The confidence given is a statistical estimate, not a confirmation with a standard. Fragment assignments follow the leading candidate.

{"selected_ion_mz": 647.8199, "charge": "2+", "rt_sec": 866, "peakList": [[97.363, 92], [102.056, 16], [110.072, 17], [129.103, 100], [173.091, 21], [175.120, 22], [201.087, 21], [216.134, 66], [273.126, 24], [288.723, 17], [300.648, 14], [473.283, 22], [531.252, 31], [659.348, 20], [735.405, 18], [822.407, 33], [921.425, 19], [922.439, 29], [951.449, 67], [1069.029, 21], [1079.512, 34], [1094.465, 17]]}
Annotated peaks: 102.06: imm(E) | 175.12: y1 | 216.13: b2 | 473.28: y4 | 531.25: y9-H2O++ | 659.35: y6 | 822.41: y7 | 951.45: y8 | 1079.51: y9
Plausible peptides:
#1 SKQEYADGIQR [confident]
Calculated monoisotopic mass: 1293.6313 Da | Matched intensity: 43% | Bonds covered: 6 of 10 | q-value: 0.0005 | Protein: Glutamate--tRNA ligase 1 (gltX1, A1B0F1) | Protein positions: 48-58 | Species: Paracoccus denitrificans | Residues whose order the peaks leave open: S1-K2, A6-D7, G8-Q10

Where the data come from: Organism(s): Paracoccus denitrificans SD1. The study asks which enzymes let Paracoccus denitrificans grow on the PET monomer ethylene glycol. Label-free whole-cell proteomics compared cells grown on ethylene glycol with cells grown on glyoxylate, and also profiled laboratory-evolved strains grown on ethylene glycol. Sample conditions: material: cells. The digesting enzyme was trypsin. MS2 spectra: HCD, acquired on Orbitrap Exploris 480.